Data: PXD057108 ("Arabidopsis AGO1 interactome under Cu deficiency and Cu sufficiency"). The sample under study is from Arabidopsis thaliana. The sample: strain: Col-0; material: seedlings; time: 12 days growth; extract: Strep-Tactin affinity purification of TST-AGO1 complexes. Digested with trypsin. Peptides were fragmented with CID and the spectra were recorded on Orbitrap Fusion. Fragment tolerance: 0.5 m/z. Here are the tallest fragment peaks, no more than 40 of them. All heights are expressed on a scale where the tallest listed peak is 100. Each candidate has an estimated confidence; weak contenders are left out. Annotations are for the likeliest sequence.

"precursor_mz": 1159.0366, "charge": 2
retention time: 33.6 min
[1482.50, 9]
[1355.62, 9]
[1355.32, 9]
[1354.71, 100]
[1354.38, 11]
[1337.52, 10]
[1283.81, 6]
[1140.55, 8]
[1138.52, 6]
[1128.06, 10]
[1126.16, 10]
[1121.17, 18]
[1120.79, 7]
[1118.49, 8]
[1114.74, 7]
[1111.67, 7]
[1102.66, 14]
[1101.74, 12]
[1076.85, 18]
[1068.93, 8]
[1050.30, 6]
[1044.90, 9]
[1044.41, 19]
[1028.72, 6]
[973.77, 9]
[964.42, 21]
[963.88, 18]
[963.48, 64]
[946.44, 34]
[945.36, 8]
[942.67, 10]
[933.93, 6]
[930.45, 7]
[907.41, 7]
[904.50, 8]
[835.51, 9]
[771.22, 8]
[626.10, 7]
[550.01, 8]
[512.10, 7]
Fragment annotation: 835.51 is y7, 945.36 is y8-18, 963.48 is y8, 1111.67 is b9, 1337.52 is b11-17, 1354.71 is b11, 1482.50 is b12
Plausible peptides: {"YVEASQYNRQDQPNSQFSR": "90%"}
Theoretical neutral mass: 2316.0519 Da
Bond coverage: 3 of 18
Residues the ladder does not order: Y1-R9, Q10-D11, P13-R19